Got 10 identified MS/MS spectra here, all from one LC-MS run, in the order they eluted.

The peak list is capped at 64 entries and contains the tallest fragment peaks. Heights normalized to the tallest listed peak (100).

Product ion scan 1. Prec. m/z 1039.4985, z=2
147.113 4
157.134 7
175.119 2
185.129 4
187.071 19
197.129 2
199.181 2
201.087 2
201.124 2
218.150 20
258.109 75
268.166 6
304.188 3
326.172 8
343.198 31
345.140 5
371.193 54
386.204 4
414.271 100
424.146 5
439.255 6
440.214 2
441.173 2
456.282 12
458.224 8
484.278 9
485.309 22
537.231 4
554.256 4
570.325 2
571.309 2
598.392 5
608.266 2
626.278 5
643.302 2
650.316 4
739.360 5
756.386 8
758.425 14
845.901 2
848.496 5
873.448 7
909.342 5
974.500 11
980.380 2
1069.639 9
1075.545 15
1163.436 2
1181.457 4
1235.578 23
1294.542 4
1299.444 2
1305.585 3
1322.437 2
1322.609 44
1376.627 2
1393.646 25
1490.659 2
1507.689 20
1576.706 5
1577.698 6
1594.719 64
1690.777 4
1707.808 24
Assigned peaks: 414.271 y4 | 258.109 b3 | 1594.719 y15 | 371.193 b4 | 1322.609 y12 | 343.198 a4 | 1393.646 y13 | 1707.808 y16 | 1235.578 y11 | 485.309 y5 | 218.150 y2 | 1507.689 y14 | 187.071 b2 | 1075.545 y10 | 758.425 y7 | 456.282 a5 | 974.500 y9 | 484.278 b5 | 756.386 b8 | 873.448 y8 | 157.134 int AI-CO | 268.166 int APV | 1577.698 y15-NH3 | 739.360 b8-NH3 | 598.392 y6 | 1576.706 y15-H2O | 185.129 int AI | 386.204 int ISNA | 147.113 y1 | 1690.777 y16-NH3 | 1305.585 y12-NH3 | 201.087 int EA | 1376.627 y13-NH3 | 201.124 y2-NH3 | 1490.659 y14-NH3 | 571.309 b6 | 197.129 int PV | 845.901 y16-NH3(2+)
ID: GEAIISNASC[+57.0215]TTN[+0.9840]C[+57.0215]LAPVAK
Probability correct: 99%
Also possible: -

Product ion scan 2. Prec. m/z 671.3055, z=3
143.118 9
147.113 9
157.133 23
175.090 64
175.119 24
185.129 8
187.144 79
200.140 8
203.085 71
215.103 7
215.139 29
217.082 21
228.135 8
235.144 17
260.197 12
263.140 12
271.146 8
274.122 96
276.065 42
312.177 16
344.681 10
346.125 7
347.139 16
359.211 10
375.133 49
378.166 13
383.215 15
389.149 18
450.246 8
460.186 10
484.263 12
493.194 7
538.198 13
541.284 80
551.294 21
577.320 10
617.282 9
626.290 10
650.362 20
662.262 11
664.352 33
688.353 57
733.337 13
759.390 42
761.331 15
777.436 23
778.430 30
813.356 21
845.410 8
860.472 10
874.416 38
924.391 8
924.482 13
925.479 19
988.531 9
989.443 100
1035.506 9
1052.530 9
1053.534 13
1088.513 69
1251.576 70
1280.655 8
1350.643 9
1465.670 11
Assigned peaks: 989.443 y9 | 274.122 b3 | 541.284 y5 | 203.085 b2 | 1251.576 y11 | 1088.513 y10 | 175.090 a2 | 688.353 y6 | 375.133 int C[+57.0215]DV | 759.390 y7 | 276.065 int C[+57.0215]D | 874.416 y8 | 175.119 y1 | 157.133 int AL-CO | 813.356 y14(2+) | 389.149 int LC[+57.0215]D | 235.144 int VY-CO | 312.177 y2 | 761.331 b7 | 383.215 y3 | 538.198 int C[+57.0215]DVY | 378.166 int DVY | 733.337 y13(2+) | 263.140 int VY | 484.263 y4 | 662.262 b6 | 1465.670 y13 | 460.186 int ALC[+57.0215]D | 344.681 y6(2+) | 626.290 y11(2+) | 1350.643 y12 | 617.282 y11-H2O(2+) | 271.146 y5(2+) | 185.129 int AL | 924.391 b8 | 215.103 int DV | 493.194 int YVN[+0.9840]D
ID: MAALC[+57.0215]DVYVN[+0.9840]DAFGTAHR
Probability correct: 99%
Also possible: -

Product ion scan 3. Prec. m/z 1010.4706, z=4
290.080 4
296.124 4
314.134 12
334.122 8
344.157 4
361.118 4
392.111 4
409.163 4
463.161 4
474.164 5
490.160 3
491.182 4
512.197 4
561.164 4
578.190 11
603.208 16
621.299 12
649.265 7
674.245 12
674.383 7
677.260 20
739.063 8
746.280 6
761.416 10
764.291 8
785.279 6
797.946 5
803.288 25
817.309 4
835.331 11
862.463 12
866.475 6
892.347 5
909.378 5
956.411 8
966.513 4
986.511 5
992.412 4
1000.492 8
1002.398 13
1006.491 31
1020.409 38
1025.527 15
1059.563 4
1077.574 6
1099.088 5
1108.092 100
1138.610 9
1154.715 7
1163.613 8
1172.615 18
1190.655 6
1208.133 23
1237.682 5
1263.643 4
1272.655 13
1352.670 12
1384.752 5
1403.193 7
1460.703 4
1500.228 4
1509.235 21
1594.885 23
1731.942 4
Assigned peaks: 1108.092 y21(2+) | 1020.409 b9 | 1006.491 y28(3+) | 1594.885 y15 | 1208.133 y23(2+) | 1509.235 y28(2+) | 677.260 b5 | 1172.615 y22(2+) | 603.208 int PDTC[+57.0215]E | 1025.527 y10 | 1272.655 y24(2+) | 1002.398 b9-H2O | 674.245 int PDTC[+57.0215]EA | 314.134 int PDT | 862.463 y9 | 621.299 int PVSAEH | 1352.670 y25(2+) | 578.190 b4 | 835.331 b7 | 761.416 y8 | 1138.610 y11 | 334.122 b2 | 764.291 b6 | 739.063 y21(3+) | 1163.613 y22-H2O(2+) | 956.411 b9-CH4SO | 1403.193 y26(2+) | 649.265 a5 | 674.383 y7 | 866.475 y16(2+) | 746.280 b6-H2O | 474.164 int PDTC[+57.0215] | 797.946 y15(2+) | 1237.682 y12 | 892.347 b8 | 1384.752 y13 | 1099.088 y21-H2O(2+) | 1059.563 y20(2+) | 463.161 b3 | 992.412 a9 | 361.118 int C[+57.0215]EA | 392.111 int M[+15.9949]ED | 491.182 int M[+15.9949]EDV | 1500.228 y28-H2O(2+) | 290.080 int C[+57.0215]E | 1460.703 y27(2+) | 1731.942 y16 | 296.124 int PDT-H2O | 966.513 y18(2+) | 1263.643 y24-H2O(2+) | 344.157 int SAGQ | 490.160 int C[+57.0215]EAE
ID: WM[+15.9949]EDVSAGQPDTC[+57.0215]EAEPVSAEHPLFVLYTSGSTGKPK selected as M+2
Probability correct: 98%
Also possible: -

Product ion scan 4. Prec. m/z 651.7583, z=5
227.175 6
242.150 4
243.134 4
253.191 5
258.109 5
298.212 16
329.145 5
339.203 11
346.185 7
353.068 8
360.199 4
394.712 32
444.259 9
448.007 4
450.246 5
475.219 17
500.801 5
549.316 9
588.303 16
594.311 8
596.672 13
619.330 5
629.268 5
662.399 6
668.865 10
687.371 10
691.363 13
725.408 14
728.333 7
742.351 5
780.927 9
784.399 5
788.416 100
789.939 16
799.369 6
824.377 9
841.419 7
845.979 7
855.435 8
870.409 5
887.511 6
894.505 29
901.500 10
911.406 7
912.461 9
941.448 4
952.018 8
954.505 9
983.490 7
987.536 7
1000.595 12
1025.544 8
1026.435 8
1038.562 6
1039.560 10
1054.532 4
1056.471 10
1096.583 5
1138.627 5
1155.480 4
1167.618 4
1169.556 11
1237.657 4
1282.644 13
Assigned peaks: 788.416 y8 | 394.712 y8(2+) | 894.505 y17(2+) | 298.212 b3 | 725.408 y14(2+) | 596.672 y17(3+) | 691.363 y7 | 339.203 int PLQ | 1039.560 b10 | 901.500 y9 | 668.865 y13(2+) | 780.927 y15-NH3(2+) | 594.311 y6 | 952.018 y18(2+) | 987.536 y19(2+) | 346.185 y7(2+) | 845.979 y16(2+) | 1038.562 y10 | 227.175 int LL | 258.109 int AAD | 619.330 y12(2+) | 329.145 int AAAD | 1138.627 b11 | 450.246 int AQHL | 242.150 int LQ | 360.199 y4 | 1237.657 y12
ID: ALLLDSFHAAVAAADPLQIVAQHLPPPHAGGR selected as M+1
Probability correct: 99%
Also possible: -

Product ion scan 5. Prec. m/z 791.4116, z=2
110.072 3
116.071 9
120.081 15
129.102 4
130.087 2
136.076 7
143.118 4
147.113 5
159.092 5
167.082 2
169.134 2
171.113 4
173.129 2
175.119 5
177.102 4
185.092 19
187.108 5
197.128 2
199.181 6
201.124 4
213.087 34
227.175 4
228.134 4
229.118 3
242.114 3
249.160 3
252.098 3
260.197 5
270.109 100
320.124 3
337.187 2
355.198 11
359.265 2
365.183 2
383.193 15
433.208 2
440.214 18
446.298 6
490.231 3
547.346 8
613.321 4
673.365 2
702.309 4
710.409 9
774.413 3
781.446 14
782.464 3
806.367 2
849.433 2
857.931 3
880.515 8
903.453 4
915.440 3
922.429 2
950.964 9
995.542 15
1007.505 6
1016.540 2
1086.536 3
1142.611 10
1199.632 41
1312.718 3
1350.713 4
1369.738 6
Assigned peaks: 270.109 b3 | 1199.632 y11 | 213.087 b2 | 185.092 a2 | 440.214 b5 | 383.193 b4 | 995.542 y9 | 120.081 imm F | 781.446 y7 | 355.198 a4 | 1142.611 y10 | 710.409 y6 | 880.515 y8 | 547.346 y5 | 136.076 imm Y | 1369.738 y13 | 446.298 y4 | 147.113 y1 | 187.108 int SV | 260.197 y2 | 702.309 b7 | 143.118 int GL-CO | 171.113 int GL | 228.134 int GLG | 129.102 y1-H2O | 1312.718 y12 | 320.124 int GFD | 242.114 a3 | 252.098 b3-H2O | 433.208 int LGFD | 130.087 y1-NH3 | 359.265 y3 | 365.183 b4-H2O
ID: [+26.0157]-DAGLGFDVAYTSVLK
Probability correct: 85%
Also possible: something else 15%

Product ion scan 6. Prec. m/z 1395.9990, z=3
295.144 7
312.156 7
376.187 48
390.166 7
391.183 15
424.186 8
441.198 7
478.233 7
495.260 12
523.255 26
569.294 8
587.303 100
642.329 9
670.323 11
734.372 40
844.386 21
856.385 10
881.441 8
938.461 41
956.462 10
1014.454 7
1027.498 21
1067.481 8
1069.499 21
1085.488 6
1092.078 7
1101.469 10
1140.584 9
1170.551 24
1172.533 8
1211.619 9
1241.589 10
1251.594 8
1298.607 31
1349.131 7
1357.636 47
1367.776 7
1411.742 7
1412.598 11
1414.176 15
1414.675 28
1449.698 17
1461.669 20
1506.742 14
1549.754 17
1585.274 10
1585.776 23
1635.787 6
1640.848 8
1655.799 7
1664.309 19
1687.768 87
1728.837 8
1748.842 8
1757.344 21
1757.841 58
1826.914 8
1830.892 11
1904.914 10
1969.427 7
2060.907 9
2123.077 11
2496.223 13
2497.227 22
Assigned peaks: 587.303 y5 | 1687.768 y15 | 1757.841 y34(2+) iso1 | 376.187 b3 | 1357.636 y25(2+) | 938.461 y8 | 734.372 y6 | 1298.607 y12 | 1414.675 y26(2+) iso1 | 523.255 b4 | 1170.551 y10 | 1585.776 y30(2+) iso1 | 2497.227 b24 iso1 | 1069.499 y9 | 844.386 y15(2+) | 1757.344 y34(2+) | 1461.669 y13 | 1664.309 y32(2+) | 1549.754 y29(2+) | 1449.698 y27(2+) | 391.183 y3 | 1414.176 y26(2+) | 2496.223 b24 | 495.260 a4 | 2123.077 b20 | 1830.892 y35(2+) | 670.323 b5 | 856.385 b7 | 1585.274 y30(2+) | 1241.589 y11 | 2060.907 y19 | 642.329 a5 | 1251.594 y23(2+) | 1748.842 y34-NH3(2+) | 1172.533 b11 | 881.441 y7 | 424.186 int EFF | 1728.837 y33(2+) | 1067.481 b10-H2O | 569.294 y5-H2O | 312.156 int PVD | 295.144 int FF | 390.166 int PEY | 1349.131 y25-NH3(2+) | 1655.799 y32-NH3(2+) | 441.198 int PVDE | 1014.454 b9 | 1085.488 b10 | 1635.787 y31(2+)
ID: FVEFFGEGTASLALPDRATIGNMAPEYGATMGFFPVDEK selected as M+3
Probability correct: 99%
Also possible: -

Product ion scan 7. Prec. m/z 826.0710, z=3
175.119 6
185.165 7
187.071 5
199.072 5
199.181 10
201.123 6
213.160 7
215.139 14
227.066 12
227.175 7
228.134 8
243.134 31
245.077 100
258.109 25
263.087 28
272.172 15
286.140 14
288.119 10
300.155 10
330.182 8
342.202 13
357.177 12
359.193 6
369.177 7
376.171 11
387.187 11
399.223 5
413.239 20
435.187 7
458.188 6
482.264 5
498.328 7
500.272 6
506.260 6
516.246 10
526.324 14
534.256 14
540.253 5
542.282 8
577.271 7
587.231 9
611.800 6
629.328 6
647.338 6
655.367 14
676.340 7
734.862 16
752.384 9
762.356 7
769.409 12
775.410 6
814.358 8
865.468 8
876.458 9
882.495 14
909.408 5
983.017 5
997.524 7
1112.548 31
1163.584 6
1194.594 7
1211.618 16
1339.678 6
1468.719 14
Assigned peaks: 245.077 y2-H2O | 1112.548 b10 | 243.134 int LE | 263.087 y2 | 258.109 int QE | 413.239 b4 | 1211.618 b11 | 286.140 int N[+0.9840]AV | 215.139 int LE-CO | 526.324 b5 | 655.367 b6 | 1468.719 b13 | 882.495 b8 | 342.202 b3 | 769.409 b7 | 357.177 int LEN | 387.187 int TN[+0.9840]AV | 376.171 y3 | 300.155 int LDA | 199.181 a2 | 288.119 int TN[+0.9840]A | 752.384 b7-NH3 | 228.134 int NL | 865.468 b8-NH3 | 762.356 y7 | 185.165 int VI-CO | 1194.594 b11-NH3 | 227.175 b2 | 213.160 int VI | 498.328 a5 | 997.524 b9 | 435.187 int FTN[+0.9840]A | 458.188 int NLDD | 1339.678 b12 | 187.071 int DA | 399.223 int N[+0.9840]AVI
ID: LLDALENLDDVQEVFTN[+0.9840]AVIED
Probability correct: 95%
Also possible: -

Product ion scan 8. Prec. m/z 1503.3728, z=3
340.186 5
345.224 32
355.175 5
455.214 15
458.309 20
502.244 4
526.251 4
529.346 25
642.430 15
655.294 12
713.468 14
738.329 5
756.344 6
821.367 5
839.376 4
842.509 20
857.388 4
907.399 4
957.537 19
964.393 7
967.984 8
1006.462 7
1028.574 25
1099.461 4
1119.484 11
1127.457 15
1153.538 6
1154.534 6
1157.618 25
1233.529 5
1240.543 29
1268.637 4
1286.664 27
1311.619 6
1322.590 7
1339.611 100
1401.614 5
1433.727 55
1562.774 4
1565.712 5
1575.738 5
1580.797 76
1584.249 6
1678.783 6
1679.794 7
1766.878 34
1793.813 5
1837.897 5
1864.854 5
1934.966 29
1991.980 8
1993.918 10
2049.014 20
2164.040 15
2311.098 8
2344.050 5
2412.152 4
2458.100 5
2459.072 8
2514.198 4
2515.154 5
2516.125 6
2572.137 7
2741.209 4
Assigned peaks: 1339.611 b10 | 1580.797 y14 | 1433.727 y13 | 1766.878 y15 | 345.224 y3 | 1240.543 b9 | 1934.966 y17 | 1286.664 y12 | 1157.618 y11 | 1028.574 y10 | 529.346 y5 | 842.509 y8 | 2049.014 y19 | 458.309 y4 | 957.537 y9 | 2164.040 y20 | 642.430 y6 | 1127.457 b8 | 455.214 int PELD | 713.468 y7 | 655.294 int PELDAE | 2311.098 y21 | 967.984 y17(2+) | 1991.980 y18 | 1679.794 b13 iso1 | 964.393 b7 | 2572.137 b22 | 1322.590 b10-NH3 | 1584.249 y29(2+) | 1311.619 a10 | 1678.783 b13 | 355.175 int PAW | 2458.100 b20 | 340.186 int PEL | 1864.854 b15 | 1565.712 b12 | 1837.897 y16 | 1793.813 b14 | 1575.738 y29-NH3(2+) | 1099.461 a8 | 1562.774 y14-H2O | 2412.152 y22 | 526.251 int PELDA | 1268.637 y12-H2O | 502.244 int PAWF
ID: WFDTNYHYLVPELDAETTFDGGPAWFFEEADEALALGLR selected as M+2
Probability correct: 99%
Also possible: -

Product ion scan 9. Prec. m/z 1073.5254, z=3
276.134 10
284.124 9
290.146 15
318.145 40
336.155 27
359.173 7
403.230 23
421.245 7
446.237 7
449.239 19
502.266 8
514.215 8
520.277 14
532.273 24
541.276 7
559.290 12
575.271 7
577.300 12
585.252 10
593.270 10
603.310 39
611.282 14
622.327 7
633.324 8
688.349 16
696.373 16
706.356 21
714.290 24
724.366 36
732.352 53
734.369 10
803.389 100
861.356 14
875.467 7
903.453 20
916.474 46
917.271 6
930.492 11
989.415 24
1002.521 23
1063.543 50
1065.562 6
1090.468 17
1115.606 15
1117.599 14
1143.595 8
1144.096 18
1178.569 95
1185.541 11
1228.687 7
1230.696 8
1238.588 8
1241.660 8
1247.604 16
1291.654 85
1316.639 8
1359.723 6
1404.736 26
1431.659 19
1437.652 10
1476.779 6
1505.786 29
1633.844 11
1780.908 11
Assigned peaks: 803.389 y7 | 1178.569 y10 | 1291.654 y11 | 732.352 y6 | 1063.543 y9 | 916.474 y8 | 318.145 b3-H2O | 603.310 y5 | 724.366 b7 | 1505.786 y13 | 336.155 b3 | 1404.736 y12 | 532.273 y4 | 403.230 y3 | 706.356 b7-H2O | 449.239 b4 | 696.373 a7 | 1247.604 y22(2+) | 290.146 y2 | 520.277 b5 | 577.300 b6 | 559.290 b6-H2O | 1633.844 y14 | 1780.908 y15 | 276.134 int FQ | 585.252 int PGETEA | 1437.652 b14 | 284.124 int PGE | 514.215 int PGETE | 1238.588 y22-H2O(2+) | 502.266 b5-H2O | 421.245 a4 | 359.173 int GFPG
ID: STFIAGFPGETEAEFQTLLDFIAEAELDR selected as M+1
Probability correct: 99%
Also possible: -

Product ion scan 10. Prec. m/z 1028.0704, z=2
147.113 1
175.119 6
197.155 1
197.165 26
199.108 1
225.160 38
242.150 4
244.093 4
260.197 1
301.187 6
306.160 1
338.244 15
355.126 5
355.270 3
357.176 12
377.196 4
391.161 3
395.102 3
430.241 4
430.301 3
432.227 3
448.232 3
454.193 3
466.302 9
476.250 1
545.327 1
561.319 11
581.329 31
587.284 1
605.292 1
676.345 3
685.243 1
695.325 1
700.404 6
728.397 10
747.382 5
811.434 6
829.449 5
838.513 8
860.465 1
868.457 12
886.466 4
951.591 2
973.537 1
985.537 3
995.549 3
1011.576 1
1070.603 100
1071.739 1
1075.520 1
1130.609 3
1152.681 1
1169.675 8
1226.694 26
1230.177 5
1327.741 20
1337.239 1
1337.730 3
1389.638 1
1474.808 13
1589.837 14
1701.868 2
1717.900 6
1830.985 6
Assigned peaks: 1070.603 y10 | 225.160 b2 | 581.329 b5 | 1226.694 y12 | 197.165 a2 | 1327.741 y13 | 338.244 b3 | 1589.837 y15 | 1474.808 y14 | 868.457 b8-H2O | 357.176 int LQD | 561.319 y5 | 728.397 b6 | 466.302 b4 | 1169.675 y11 | 811.434 b7-H2O | 1717.900 y16 | 700.404 a6 | 175.119 y1 | 1830.985 y17 | 829.449 b7 | 747.382 y7 | 886.466 b8 | 242.150 int LQ | 244.093 int QD | 377.196 y3 | 676.345 y6 | 391.161 int QDF | 448.232 y4 | 985.537 b9 | 306.160 y2 | 860.465 y8
ID: [+26.0157]-VVLQDFTGVPLLADLAAMR
Probability correct: 90%
Also possible: -

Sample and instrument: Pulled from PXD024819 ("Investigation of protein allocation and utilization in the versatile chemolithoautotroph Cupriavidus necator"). The biological source of the sample is Cupriavidus necator H16. The study asks how the chemolithoautotroph Cupriavidus necator H16 allocates its proteome across growth conditions. Cells were grown in chemostats limited by fructose, formate, succinate or ammonium, with the dilution (growth) rate raised stepwise from 0.05 to 0.25 per hour. Steady-state proteomes were quantified label-free and used to constrain a resource balance analysis model. The sample: strain: H16 (DSM 428); genome: GCA_000009285.2; material: whole cells; setting: chemostat steady state; medium: minimal medium, ammonium limitation (fructose carbon source); dilution rate: 0.25 per hour. The sample was digested using trypsin. Instrument: Q Exactive HF (fragmentation by HCD).